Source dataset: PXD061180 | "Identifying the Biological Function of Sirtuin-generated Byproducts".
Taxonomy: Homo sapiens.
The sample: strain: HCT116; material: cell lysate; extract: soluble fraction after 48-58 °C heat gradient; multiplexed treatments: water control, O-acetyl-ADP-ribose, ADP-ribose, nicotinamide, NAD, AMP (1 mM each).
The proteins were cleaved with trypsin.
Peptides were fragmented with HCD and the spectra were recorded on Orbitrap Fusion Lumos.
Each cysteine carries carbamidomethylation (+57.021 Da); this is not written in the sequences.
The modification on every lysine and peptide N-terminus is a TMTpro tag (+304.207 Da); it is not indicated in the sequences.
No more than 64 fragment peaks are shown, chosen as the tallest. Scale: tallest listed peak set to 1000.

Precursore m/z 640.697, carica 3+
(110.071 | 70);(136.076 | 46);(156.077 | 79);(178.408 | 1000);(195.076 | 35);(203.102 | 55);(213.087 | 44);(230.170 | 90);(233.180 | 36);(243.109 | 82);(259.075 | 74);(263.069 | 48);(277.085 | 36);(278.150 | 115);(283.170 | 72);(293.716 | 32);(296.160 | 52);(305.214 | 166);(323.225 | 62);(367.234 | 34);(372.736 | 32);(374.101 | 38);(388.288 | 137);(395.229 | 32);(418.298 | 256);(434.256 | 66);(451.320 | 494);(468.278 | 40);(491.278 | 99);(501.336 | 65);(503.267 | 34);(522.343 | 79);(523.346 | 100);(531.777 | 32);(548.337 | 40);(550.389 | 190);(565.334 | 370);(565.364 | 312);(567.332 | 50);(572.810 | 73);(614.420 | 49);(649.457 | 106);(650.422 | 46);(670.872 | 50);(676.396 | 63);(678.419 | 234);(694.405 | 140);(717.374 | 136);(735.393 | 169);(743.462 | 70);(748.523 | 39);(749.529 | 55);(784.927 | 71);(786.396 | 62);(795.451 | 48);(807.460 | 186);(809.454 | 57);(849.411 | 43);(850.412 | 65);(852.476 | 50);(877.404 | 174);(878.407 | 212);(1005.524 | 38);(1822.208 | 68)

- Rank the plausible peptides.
  EGPECPPTVVVK
Reliability: 99%

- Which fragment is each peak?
  internal PPT-H2O = 278.150; internal PPT = 296.160; cleaved tag = 305.214; internal PPTV = 395.229; b1 = 434.256; y1 = 451.320; b2 = 491.278; y7^2+ = 522.343; y2 = 550.389; y3 = 649.457; b4 = 717.374; y4 = 748.523; a5 = 849.411; b5 = 877.404

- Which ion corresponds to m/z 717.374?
  m/z 717.374 is identified as b4, representing the first 4 residues (EGPE), charge 1+.

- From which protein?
  Lysine-specific demethylase 5C (KDM5C, P41229), residues 263 to 274.

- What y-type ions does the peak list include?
  y1, y2, y3, y4 and y7.

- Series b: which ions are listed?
  b1, b2, b4 and b5.